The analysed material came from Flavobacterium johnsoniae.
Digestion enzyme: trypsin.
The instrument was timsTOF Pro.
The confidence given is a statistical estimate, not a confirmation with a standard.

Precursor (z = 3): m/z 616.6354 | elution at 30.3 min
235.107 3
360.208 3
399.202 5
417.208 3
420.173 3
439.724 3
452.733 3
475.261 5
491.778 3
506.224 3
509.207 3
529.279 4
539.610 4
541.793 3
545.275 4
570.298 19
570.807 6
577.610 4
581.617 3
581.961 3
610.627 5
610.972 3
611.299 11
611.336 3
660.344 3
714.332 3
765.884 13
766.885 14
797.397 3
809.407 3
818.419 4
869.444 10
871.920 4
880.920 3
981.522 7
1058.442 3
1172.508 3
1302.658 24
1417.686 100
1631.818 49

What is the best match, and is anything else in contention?
SETIDYGTIAHNADGKR (99%)

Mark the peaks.
475.261 y4
660.344 y6
797.397 y7
399.202 y7++
981.522 y9
541.793 y10++
570.298 y11++
1302.658 y12
1417.686 y13
765.884 y14++
1631.818 y15
880.920 y16++
529.279 y5-NH3
871.920 y16-H2O++
610.627 p-H2O+++

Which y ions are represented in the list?
y4, y6, y7, y9, y10, y11, y12, y13, y14, y15 and y16.

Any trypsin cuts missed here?
1; cleavage was missed after K16.

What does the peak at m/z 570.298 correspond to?
The ion y11++ gives the peak at m/z 570.298; it corresponds to the last 11 residues (GTIAHNADGKR), charge 2+.